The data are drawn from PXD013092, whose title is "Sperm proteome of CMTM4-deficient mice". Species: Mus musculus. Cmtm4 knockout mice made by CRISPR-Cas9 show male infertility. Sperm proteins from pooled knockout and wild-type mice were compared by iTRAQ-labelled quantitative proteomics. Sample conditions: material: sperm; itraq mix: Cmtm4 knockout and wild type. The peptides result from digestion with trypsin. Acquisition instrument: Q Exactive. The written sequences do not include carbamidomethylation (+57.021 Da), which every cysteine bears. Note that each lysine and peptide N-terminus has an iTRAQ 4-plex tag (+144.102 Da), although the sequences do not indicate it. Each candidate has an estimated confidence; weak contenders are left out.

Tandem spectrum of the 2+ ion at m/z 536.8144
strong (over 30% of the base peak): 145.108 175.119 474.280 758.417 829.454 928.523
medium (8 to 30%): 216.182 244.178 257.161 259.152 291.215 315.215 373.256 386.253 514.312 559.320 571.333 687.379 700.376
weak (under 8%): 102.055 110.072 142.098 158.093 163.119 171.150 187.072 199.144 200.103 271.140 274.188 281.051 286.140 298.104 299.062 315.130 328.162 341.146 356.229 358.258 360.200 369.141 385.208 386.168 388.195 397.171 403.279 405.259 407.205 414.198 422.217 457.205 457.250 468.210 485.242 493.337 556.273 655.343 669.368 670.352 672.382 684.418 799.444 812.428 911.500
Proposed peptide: VAAQGEVVR [firm, 99%]
PTMs: only the fixed ones
Molecular formula: C43[13C]3H81N14[15N]O14
Monoisotopic mass: 1071.6158 Da
Error: -1.5 ppm
Matched intensity: 66%
Bonds covered: 8 of 8
Neutral mass: 1071.614 Da
Annotated peaks:
Imm-E	102.055
intact tag	145.108
y1-NH3	158.093
int. VV-CO	171.150
y1	175.119
int. GE	187.072
int. VV	199.144
int. AQ	200.103
a1	216.182
b1	244.178
y2-NH3	257.161
int. AAQ	271.140
y2	274.188
int. GEV	286.140
int. QGE	315.130
b2	315.215
int. AAQG	328.162
y3-NH3	356.229
a3	358.258
y3	373.256
int. GEVV	385.208
int. AQGE	386.168
b3	386.253
int. QGEV	414.198
b4	514.312
y5	559.320
b5	571.333
y6-H2O	669.368
y6-NH3	670.352
a6	672.382
y6	687.379
b6	700.376
y7	758.417
b7	799.444
y8-NH3	812.428
y8	829.454